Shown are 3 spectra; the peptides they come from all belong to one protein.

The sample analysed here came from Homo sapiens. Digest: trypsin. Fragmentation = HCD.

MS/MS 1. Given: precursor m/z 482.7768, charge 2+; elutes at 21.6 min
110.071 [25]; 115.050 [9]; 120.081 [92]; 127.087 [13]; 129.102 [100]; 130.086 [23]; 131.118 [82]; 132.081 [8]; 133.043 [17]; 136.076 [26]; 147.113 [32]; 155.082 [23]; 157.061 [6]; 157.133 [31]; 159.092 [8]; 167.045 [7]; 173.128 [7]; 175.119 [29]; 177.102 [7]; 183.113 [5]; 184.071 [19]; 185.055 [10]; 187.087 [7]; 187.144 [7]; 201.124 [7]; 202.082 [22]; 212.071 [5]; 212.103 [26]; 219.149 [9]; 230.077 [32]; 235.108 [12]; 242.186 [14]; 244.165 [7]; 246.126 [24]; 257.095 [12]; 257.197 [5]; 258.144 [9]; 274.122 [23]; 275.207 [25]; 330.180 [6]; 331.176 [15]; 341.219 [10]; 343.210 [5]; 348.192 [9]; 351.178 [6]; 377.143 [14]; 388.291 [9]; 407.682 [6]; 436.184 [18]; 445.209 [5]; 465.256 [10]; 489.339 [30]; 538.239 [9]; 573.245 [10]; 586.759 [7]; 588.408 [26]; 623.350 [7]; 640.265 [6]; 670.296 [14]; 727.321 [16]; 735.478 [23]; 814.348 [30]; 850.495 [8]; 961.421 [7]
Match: NDFVTLKK 0.99
Fragment annotation: 129.102 = y1-H2O | 120.081 = immonium F | 230.077 = b2 | 147.113 = y1 | 489.339 = y4 | 588.408 = y5 | 275.207 = y2 | 735.478 = y6 | 130.086 = y1-NH3 | 202.082 = a2 | 377.143 = b3 | 388.291 = y3 | 348.192 = int(FVT) | 850.495 = y7 | 330.180 = int(FVT-H2O) | 257.197 = y2-H2O

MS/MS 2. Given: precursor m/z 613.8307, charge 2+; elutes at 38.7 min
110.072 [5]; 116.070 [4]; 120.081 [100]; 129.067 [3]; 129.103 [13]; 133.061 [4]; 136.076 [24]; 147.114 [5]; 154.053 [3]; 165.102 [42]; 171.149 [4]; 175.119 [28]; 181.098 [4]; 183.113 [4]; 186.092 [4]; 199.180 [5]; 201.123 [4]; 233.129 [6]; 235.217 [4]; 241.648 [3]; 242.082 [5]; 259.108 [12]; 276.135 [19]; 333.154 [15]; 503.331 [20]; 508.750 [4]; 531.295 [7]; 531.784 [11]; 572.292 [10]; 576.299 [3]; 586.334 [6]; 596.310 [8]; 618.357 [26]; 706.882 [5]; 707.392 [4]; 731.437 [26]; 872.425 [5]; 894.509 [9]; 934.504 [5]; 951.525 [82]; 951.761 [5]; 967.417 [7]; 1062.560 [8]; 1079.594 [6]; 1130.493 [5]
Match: FQGYIDSLKR 0.99
Fragment annotation: 120.081 = immonium F | 951.525 = y8 | 175.119 = y1 | 731.437 = y6 | 618.357 = y5 | 136.076 = immonium Y | 503.331 = y4 | 276.135 = b2 | 333.154 = b3 | 259.108 = b2-NH3 | 531.784 = y9-NH3^2 | 894.509 = y7 | 1062.560 = y9-NH3 | 531.295 = y9-H2O^2 | 1079.594 = y9 | 934.504 = y8-NH3 | 201.123 = int(SL) | 183.113 = int(SL-H2O)

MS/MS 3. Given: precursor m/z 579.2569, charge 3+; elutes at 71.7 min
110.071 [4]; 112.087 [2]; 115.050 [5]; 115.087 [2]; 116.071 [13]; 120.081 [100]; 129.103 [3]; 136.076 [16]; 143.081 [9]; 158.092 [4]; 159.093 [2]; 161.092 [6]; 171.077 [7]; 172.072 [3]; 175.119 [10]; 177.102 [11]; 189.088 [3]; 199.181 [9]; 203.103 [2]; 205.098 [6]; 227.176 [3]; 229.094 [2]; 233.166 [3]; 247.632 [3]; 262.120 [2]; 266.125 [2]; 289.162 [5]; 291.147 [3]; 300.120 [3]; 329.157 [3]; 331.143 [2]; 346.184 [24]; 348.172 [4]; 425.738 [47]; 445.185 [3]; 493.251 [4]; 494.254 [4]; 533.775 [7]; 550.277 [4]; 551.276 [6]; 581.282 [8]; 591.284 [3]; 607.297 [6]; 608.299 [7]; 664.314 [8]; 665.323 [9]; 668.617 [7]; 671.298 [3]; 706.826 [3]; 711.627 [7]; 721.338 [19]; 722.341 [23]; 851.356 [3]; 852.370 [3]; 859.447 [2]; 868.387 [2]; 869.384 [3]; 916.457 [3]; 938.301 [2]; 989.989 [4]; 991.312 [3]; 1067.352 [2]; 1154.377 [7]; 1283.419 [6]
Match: FGGGSGFSGGGFGGGGFGGGR 0.99
Fragment annotation: 120.081 = immonium F | 346.184 = y4 | 721.338 = y9 | 177.102 = a2 | 175.119 = y1 | 664.314 = y8 | 607.297 = y7 | 205.098 = b2 | 289.162 = y3 | 115.050 = int(GG) | 550.277 = y6 | 158.092 = y1-NH3 | 493.251 = y5 | 445.185 = b6-H2O | 172.072 = int(GGG) | 329.157 = y4-NH3 | 868.387 = prec^2 | 262.120 = b3 | 229.094 = int(GGGG) | 112.087 = immonium R-NH3

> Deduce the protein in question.
Keratin, type II cytoskeletal 2 epidermal (KRT2, P35908).

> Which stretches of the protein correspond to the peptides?
FGGGSGFSGGGFGGGGFGGGR (102-122), FQGYIDSLKR (229-238), NDFVTLKK (280-287).

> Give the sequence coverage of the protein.
Sequence coverage: 39/639 residues, 6%.